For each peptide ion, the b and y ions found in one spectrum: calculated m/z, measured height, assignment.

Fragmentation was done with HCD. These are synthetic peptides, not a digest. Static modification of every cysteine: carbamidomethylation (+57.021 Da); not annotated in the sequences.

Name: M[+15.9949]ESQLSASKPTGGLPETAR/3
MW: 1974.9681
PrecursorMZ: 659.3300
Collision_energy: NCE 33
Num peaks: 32
175.119 12 y1
246.156 1 y2
277.085 21 b2
287.153 5 y5(2+)
347.204 4 y3
364.117 8 b3
476.246 2 y4
489.732 1 b9(2+)
492.176 6 b4
499.767 13 y10(2+)
538.258 1 b10(2+)
563.814 7 y11(2+)
573.299 33 y5
605.260 3 b5
607.330 1 y12(2+)
642.849 4 y13(2+)
686.365 20 y14(2+)
692.292 2 b6
742.907 11 y15(2+)
743.405 12 y7
763.329 1 b7
800.426 17 y8
806.936 4 y16(2+)
850.452 13 y17(2+)
901.474 15 y9
914.974 1 y18(2+)
998.527 100 y10
1126.621 4 y11
1213.654 6 y12
1284.691 3 y13
1371.723 4 y14
1484.807 1 y15

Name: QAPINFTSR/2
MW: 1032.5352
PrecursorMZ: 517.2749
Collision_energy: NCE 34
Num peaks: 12
175.119 9 y1
200.103 10 b2
262.151 4 y2
297.156 1 b3
363.199 9 y3
417.727 18 y7(2+)
453.246 1 y8(2+)
510.267 15 y4
624.310 57 y5
737.394 20 y6
834.447 100 y7
905.484 3 y8

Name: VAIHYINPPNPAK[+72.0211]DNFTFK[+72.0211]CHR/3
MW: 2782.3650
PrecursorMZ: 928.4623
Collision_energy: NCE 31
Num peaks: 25
171.113 26 b2
175.119 100 y1
284.197 1 b3
312.178 9 y2
336.666 5 y4(2+)
421.256 52 b4
454.753 26 b8(2+)
584.319 79 b5
608.827 8 b11(2+)
697.403 57 b6
744.404 5 b13(2+)
811.446 96 b7
819.393 2 y5
908.499 2 b8
920.441 14 y6
932.473 2 b16(2+)
938.444 16 y14(2+)
1067.509 12 y7
1119.595 36 b10
1156.589 9 b19(2+)
1216.647 8 b11
1287.684 11 b12
1305.134 23 b21(2+)
1307.137 5 y20(2+)
1487.801 2 b13

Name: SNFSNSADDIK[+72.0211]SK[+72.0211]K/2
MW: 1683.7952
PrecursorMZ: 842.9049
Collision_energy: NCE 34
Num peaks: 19
147.113 10 y1
202.082 100 b2
347.229 23 y2
349.151 24 b3
434.261 60 y3
436.183 8 b4
634.377 54 y4
637.258 2 b6
747.461 23 y5
799.389 3 y13(2+)
862.488 18 y6
938.349 1 b9
977.515 37 y7
1048.552 39 y8
1135.584 38 y9
1249.627 31 y10
1336.659 38 y11
1338.581 5 b12
1483.728 5 y12

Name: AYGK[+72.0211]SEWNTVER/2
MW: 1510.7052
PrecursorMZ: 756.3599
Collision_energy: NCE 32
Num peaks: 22
175.119 24 y1
235.108 26 b2
292.129 6 b3
304.162 13 y2
403.230 6 y3
467.225 1 y7(2+)
492.245 5 b4
504.278 11 y4
510.741 1 y8(2+)
579.277 1 b5
610.799 2 y9(2+)
618.321 17 y5
639.310 1 y10(2+)
708.320 2 b6
720.841 1 y11(2+)
804.400 35 y6
894.399 1 b7
933.442 24 y7
1020.474 100 y8
1220.591 10 y9
1277.612 33 y10
1440.675 1 y11

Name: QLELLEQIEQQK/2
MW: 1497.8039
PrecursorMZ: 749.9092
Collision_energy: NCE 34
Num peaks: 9
147.113 36 y1
242.150 13 b2
275.171 59 y2
371.193 100 b3
484.277 15 b4
597.361 3 b5
726.403 8 b6
854.462 9 b7
1096.589 3 b9

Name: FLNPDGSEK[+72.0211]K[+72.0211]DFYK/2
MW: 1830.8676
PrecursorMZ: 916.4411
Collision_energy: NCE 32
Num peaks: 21
147.113 48 y1
261.160 100 b2
310.176 27 y2
375.203 42 b3
457.245 18 y3
472.255 2 b4
572.271 35 y4
587.282 2 b5
729.343 90 y11(2+)
772.388 31 y5
786.365 21 y12(2+)
972.504 23 y6
1101.546 14 y7
1188.578 9 y8
1245.600 47 y9
1260.611 1 b10
1360.627 30 y10
1375.638 2 b11
1457.679 71 y11
1571.722 7 y12
1684.806 3 y13

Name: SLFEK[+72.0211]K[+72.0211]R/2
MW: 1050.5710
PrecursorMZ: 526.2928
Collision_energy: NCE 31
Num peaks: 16
175.119 12 y1
201.123 37 b2
339.179 1 b5(2+)
348.192 4 b3
352.701 2 y4(2+)
375.235 12 y2
426.235 34 y5(2+)
439.237 1 b6(2+)
477.234 4 b4
482.777 2 y6(2+)
575.351 41 y3
677.350 2 b5
704.394 54 y4
851.462 100 y5
877.467 1 b6
964.546 1 y6

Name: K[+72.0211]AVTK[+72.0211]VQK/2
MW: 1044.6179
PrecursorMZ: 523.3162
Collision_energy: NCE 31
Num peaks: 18
147.113 27 y1
272.160 63 b2
275.171 21 y2
336.700 2 b5(2+)
338.205 1 y5(2+)
371.229 42 b3
374.240 20 y3
386.234 1 b6(2+)
387.740 2 y6(2+)
450.263 1 b7(2+)
472.277 10 b4
574.356 18 y4
672.393 8 b5
675.404 60 y5
771.461 5 b6
774.472 100 y6
845.509 53 y7
899.520 2 b7

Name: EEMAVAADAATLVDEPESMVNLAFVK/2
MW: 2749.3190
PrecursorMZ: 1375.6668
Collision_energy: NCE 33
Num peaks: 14
147.113 84 y1
259.092 49 b2
390.133 100 b3
461.170 86 b4
464.287 60 y4
560.238 35 b5
577.371 45 y5
631.276 59 b6
691.414 60 y6
702.313 41 b7
790.482 43 y7
1234.650 90 y11
1478.720 63 y13
1862.957 59 y17

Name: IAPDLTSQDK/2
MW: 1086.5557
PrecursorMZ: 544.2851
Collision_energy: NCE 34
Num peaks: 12
147.113 13 y1
185.128 20 b2
262.140 9 y2
390.198 6 y3
452.225 100 y8(2+)
477.230 26 y4
487.743 4 y9(2+)
578.278 42 y5
691.362 56 y6
806.389 72 y7
903.442 60 y8
974.479 11 y9

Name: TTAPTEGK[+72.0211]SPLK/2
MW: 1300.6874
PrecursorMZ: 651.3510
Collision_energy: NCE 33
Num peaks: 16
147.113 28 y1
203.103 13 b2
260.197 1 y2
274.140 2 b3
357.250 19 y3
371.193 5 b4
444.282 17 y4
466.258 2 y8(2+)
514.785 88 y9(2+)
550.303 9 y10(2+)
644.398 4 y5
701.419 42 y6
830.462 36 y7
931.509 57 y8
1028.562 100 y9
1099.599 27 y10

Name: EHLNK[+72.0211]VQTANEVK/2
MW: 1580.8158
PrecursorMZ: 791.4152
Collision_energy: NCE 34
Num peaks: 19
147.113 55 y1
246.181 22 y2
267.109 100 b2
380.193 32 b3
489.267 14 y4
494.236 8 b4
560.304 16 y5
661.352 19 y6
694.352 15 b5
726.894 8 y12(2+)
789.410 24 y7
793.420 17 b6
888.479 28 y8
921.479 9 b7
1088.595 11 y9
1202.638 35 y10
1207.607 6 b10
1315.722 24 y11
1336.649 8 b11